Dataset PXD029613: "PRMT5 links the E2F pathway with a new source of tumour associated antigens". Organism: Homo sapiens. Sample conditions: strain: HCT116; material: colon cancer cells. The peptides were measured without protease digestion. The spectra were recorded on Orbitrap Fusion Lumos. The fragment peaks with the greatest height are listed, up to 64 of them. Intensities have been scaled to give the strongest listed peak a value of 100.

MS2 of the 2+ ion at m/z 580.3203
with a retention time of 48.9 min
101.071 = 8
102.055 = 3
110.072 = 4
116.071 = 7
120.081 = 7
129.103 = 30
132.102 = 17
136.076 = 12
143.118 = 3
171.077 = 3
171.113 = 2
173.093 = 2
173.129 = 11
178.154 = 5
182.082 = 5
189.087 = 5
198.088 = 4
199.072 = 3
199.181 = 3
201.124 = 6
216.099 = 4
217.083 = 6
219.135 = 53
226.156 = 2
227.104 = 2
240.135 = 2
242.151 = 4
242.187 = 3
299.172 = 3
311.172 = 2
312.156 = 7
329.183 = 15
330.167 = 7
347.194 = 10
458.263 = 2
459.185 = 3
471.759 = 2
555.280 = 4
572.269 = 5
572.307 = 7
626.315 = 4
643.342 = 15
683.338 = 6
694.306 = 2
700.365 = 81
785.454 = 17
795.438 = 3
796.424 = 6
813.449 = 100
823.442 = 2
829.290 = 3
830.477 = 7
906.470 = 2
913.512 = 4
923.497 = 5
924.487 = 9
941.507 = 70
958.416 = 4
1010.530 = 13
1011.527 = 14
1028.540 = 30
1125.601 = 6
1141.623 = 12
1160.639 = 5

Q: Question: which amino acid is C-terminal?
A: That is leucine or isoleucine (L/I).

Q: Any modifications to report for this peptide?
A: The answer is no.

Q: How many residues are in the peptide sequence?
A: It contains 11 residues.

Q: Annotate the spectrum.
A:
y(1) +L	132.102
y(2) +S	219.135
y(3) +Q	347.194
b(2) +KL	242.187
b(4) +SE	458.263
b(5) +N	572.307
b(6) +A	643.342
b(7) +G	700.365
b(8) +I	813.449
b(9) +Q	941.507
b(10) +S	1028.540
y(2)-H2O	201.124
y(3)-H2O	329.183
y(3)-NH3	330.167
b(5)-NH3	555.280
b(6)-NH3	626.315
b(7)-NH3	683.338
b(8)-H2O	795.438
b(8)-NH3	796.424
b(9)-H2O	923.497
b(9)-NH3	924.487
b(10)-H2O	1010.530
a(8)	785.454
a(9)	913.512
int(GI-CO)	143.118
int(GI)	171.113
int(SE-CO)	189.087
int(QS-H2O)	198.088
int(SE-H2O)	199.072
int(QS)	216.099
int(SE)	217.083
int(IQ)	242.151
int(GIQ)	299.172
imm. Q	101.071
imm. E	102.055
b(10)-H2O isotope	1011.527

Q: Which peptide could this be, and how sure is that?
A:
1. KLSENAGIQSL: firm, 99%

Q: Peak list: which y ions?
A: y1, y2 and y3.